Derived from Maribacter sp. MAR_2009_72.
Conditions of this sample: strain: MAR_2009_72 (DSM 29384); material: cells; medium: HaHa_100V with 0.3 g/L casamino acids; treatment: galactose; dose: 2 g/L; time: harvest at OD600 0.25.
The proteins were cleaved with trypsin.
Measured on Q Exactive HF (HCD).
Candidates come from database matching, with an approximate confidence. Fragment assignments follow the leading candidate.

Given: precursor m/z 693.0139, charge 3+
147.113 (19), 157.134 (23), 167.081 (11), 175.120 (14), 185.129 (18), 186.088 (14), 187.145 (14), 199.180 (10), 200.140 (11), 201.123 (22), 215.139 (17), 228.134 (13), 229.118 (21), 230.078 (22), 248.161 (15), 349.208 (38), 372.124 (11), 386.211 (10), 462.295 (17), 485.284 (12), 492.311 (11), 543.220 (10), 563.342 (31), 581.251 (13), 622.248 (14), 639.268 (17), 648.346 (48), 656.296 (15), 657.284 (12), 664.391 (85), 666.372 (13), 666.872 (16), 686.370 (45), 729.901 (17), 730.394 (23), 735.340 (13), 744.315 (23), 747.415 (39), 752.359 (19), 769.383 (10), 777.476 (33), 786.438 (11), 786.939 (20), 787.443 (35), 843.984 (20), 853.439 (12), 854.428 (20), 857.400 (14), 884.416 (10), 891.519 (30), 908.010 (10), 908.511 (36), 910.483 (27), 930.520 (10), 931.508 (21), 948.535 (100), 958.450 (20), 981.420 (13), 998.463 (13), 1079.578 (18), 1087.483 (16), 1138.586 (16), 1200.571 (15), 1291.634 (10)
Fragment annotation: 175.120 [y1]; 386.211 [y3]; 485.284 [y4]; 648.346 [y5]; 730.394 [y6-NH3]; 747.415 [y6]; 910.483 [y7]; 1138.586 [y9]
Rank 1: KSFSETMKDLYVYVNPR
Posterior probability: 90%
Modifications: none; Monoisotopic mass: 2076.0350 Da; Mass error: -7.3 ppm; Matched intensity: 14%; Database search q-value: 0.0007; Observed mass: 2076.020 Da; Order taken from the database: K1-K8, D9-L10, N15-P16
Further peaks fit a co-eluting peptide: ANNQDLINNMGNLTTLTTK, charge 3, m/z 692.68; its peaks: 147.113 [y1]; 186.088 [b2]; 248.161 [y2]; 349.208 [y3]; 462.295 [y4]; 543.220 [b5]; 563.342 [y5]; 656.296 [b6]; 664.391 [y6]; 769.383 [b7]; 777.476 [y7]; 891.519 [y8]; 948.535 [y9]; 1079.578 [y10]